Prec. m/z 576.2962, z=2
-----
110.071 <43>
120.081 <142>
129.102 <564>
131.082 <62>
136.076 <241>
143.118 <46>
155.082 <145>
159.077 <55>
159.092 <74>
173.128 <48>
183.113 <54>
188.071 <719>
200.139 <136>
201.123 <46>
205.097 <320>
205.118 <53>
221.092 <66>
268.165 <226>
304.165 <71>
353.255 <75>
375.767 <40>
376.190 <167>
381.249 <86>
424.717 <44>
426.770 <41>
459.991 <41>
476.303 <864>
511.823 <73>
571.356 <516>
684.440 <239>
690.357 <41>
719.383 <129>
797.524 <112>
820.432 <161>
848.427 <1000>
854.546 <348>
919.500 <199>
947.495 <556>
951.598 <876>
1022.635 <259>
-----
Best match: SAIRYQEVW 0.99
Modifications: none | Theoretical neutral mass: 1150.5771 Da | Error: +0.6 ppm | Bond coverage: 4 of 8 | Protein's organism: Homo sapiens | Observed mass: 1150.578 Da | Order taken from the database: S1-A2, I3-Q6
Peaks accounted for: 848.43 is b7+, 947.50 is b8+, 205.10 is y1+, 136.08 is imm. Y, 919.50 is a8+, 820.43 is a7+, 719.38 is b6+, 159.09 is imm. W, 304.17 is y2+, 131.08 is a2+, 159.08 is b2+, 424.72 is b7++
Probably co-isolated: KAPGIIPRISV, 2+, precursor 575.87. Ions: 200.14 is b2+, 205.12 is y2+, 571.36 is y5+, 684.44 is y6+, 797.52 is y7+, 854.55 is y8+, 951.60 is y9+, 1022.64 is y10+

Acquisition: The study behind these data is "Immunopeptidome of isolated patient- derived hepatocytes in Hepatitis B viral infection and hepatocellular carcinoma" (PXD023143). Species sampled: Homo sapiens. Sample conditions: extract: HLA-I bound peptides (immunoprecipitation). The peptides were analyzed without enzymatic digestion. Recorded with HCD fragmentation (instrument: Orbitrap Fusion Lumos).